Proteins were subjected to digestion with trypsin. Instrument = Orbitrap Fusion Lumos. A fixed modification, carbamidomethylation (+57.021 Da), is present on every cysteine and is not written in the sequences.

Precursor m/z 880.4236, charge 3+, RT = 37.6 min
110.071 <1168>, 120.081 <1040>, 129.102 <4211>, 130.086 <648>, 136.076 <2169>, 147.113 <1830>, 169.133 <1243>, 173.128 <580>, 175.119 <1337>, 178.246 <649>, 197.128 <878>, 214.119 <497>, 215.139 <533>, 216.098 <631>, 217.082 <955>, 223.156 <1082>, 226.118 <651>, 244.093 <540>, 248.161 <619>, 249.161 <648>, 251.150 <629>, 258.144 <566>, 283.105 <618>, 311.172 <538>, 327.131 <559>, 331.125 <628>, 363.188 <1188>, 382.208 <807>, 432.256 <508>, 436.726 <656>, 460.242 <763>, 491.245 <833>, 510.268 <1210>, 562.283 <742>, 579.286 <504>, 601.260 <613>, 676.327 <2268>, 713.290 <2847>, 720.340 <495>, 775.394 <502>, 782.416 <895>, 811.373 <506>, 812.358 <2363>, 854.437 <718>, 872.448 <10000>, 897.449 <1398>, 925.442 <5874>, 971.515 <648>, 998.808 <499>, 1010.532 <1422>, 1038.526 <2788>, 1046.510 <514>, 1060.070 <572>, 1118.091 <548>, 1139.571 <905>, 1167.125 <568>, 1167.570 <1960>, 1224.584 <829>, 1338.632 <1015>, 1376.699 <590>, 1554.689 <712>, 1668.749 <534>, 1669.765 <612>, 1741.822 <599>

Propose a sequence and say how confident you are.
YRDYDVLIEGNTDNVPVNAQSEK [near certain, 99%]

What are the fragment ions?
129.102 [y1-H2O+]; 130.086 [y1-NH3+]; 136.076 [imm(Y)]; 147.113 [y1+]; 169.133 [VP-CO internal]; 197.128 [VP internal]; 214.119 [NV internal]; 216.098 [NT internal]; 217.082 [TD internal]; 258.144 [y2-H2O+]; 311.172 [NVP internal]; 331.125 [NTD internal]; 363.188 [y3+]; 382.208 [PVNA internal]; 436.726 [y8++]; 491.245 [y4+]; 510.268 [PVNAQ internal]; 562.283 [y5+]; 676.327 [y6+]; 713.290 [b5+]; 720.340 [b12++]; 775.394 [y7+]; 812.358 [b6+]; 854.437 [y8-H2O+]; 872.448 [y8+]; 897.449 [a7+]; 925.442 [b7+]; 971.515 [y9+]; 1010.532 [a8+]; 1038.526 [b8+]; 1139.571 [a9+]; 1167.570 [b9+]; 1224.584 [b10+]; 1338.632 [b11+]; 1668.749 [b14+]; 1669.765 [b14+ iso1]

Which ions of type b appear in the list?
b5, b6, b7, b8, b9, b10, b11, b12 and b14.